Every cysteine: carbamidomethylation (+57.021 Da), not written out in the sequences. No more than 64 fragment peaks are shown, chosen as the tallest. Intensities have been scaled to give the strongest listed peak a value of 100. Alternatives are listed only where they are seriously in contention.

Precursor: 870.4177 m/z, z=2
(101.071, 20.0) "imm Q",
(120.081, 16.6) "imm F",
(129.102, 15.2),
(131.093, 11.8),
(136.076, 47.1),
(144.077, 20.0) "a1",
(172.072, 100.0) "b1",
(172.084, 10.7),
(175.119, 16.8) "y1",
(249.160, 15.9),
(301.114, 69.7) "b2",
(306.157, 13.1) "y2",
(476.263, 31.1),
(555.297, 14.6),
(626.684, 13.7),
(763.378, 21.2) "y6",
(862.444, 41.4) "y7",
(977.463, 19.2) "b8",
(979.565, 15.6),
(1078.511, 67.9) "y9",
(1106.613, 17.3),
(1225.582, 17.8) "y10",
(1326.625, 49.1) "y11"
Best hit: [+43.0058]-QEITFTDVSEQLMR, 0.85
PTMs: carbamylation on the N-terminus
Precursor error: +0.7 ppm
Protein: Zinc finger protein 148 (ZNF148, Q9UQR1)
Taxon: Homo sapiens
Neutral mass: 1738.821 Da

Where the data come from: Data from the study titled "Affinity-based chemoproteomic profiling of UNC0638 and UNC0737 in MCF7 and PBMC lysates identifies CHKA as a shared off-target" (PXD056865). Sample species: Homo sapiens. Sample conditions: strain: MCF7; material: whole cell lysate; extract: affinity pull-down on immobilised UNC0965 (biotinylated UNC0638). Protease for the digest: trypsin. Instrument = Q Exactive. The peak lists were processed by MaxQuant, which moves fragments of known charge to their 1+ m/z.